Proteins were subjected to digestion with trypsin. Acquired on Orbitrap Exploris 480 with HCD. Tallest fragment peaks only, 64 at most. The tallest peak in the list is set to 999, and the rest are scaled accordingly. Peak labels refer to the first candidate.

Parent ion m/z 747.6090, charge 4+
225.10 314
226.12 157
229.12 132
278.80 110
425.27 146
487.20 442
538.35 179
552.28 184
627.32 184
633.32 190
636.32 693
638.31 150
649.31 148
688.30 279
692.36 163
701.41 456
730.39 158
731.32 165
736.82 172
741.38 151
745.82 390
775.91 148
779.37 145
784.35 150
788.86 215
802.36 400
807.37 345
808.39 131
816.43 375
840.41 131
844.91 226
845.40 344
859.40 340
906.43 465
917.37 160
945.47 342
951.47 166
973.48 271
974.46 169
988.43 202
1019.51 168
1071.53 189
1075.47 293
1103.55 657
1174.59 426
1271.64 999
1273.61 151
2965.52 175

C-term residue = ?
R (arginine).

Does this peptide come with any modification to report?
None to report.

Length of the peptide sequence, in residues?
27 amino acid residues.

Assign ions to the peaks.
425.27 (y3 +HIR); 538.35 (y4 +I); 701.41 (y5 +Y); 816.43 (y6 +D); 945.47 (y7 +E); 1103.55 (y9 +GT); 552.28 (y9(2+)); 1174.59 (y10 +A); 1271.64 (y11 +P); 636.32 (y11(2+)); 225.10 (b2 +HS); 487.20 (b4 +FD); 731.32 (b6 +PF); 802.36 (b7 +A); 917.37 (b8 +D); 988.43 (b9 +A); 688.30 (b13(2+)); 745.82 (b14(2+) +D); 627.32 (y11-18(2+)); 784.35 (b7-18); 229.12 (int. DL)

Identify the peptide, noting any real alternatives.
HSFDPFADASKGDDLLPAGTEDYIHIR
Match confidence: confident

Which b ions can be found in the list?
b2, b4, b6, b7, b8, b9, b13 and b14.

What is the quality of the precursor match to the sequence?
The mass error is -0.9 ppm, as the calculated m/z is 747.6097.

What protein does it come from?
Eukaryotic translation initiation factor 1 (Eif1, P48024), residues 8 to 34.

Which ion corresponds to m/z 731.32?
At m/z 731.32 the ion is b6, which denotes the first 6 residues (HSFDPF), charge 1+.